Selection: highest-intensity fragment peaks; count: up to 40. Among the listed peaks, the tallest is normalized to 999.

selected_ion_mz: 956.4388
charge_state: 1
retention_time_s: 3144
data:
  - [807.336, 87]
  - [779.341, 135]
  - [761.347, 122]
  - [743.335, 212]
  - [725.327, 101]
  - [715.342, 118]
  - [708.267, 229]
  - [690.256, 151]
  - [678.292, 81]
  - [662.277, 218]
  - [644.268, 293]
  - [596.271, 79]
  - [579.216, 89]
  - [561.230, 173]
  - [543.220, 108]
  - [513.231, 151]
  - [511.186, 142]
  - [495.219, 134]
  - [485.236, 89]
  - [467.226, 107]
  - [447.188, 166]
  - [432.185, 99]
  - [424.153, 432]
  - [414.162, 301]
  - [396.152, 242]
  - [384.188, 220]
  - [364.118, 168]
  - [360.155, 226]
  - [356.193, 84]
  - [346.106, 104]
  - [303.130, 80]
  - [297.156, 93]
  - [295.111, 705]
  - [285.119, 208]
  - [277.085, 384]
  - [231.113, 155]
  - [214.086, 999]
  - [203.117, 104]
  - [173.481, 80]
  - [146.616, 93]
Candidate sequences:
1. FM(ox)ESSQVL (weak)
2. FM(ox)ESGGTVL (weak)
Peak identities under the best match: b2 (295.111), b3 (424.153), a3 (396.152), b6-H2O (708.267), b3-CH4SO (360.155), b6-CH4SO (662.277), SSQ-H2O internal (285.119), M(ox)ES internal (364.118), b4-CH4SO (447.188), b2-CH4SO (231.113), b4 (511.186), b7-CH4SO (761.347), M(ox)ES-H2O internal (346.106), b7-H2O (807.336), SSQ internal (303.130)

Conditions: The sample is from Homo sapiens. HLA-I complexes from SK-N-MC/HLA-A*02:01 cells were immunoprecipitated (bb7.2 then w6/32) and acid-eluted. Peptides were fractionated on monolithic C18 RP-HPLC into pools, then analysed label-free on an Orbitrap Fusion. The sample: run type: fraction series; strain: SK-N-MC expressing HLA-A*02:01; material: cells; health: Ewing sarcoma; treatment: untreated; extract: HLA class I peptides (bb7.2 immunoprecipitation); fraction: 8. The peptides were not produced by a protease digestion step. Spectra were acquired on Orbitrap Fusion.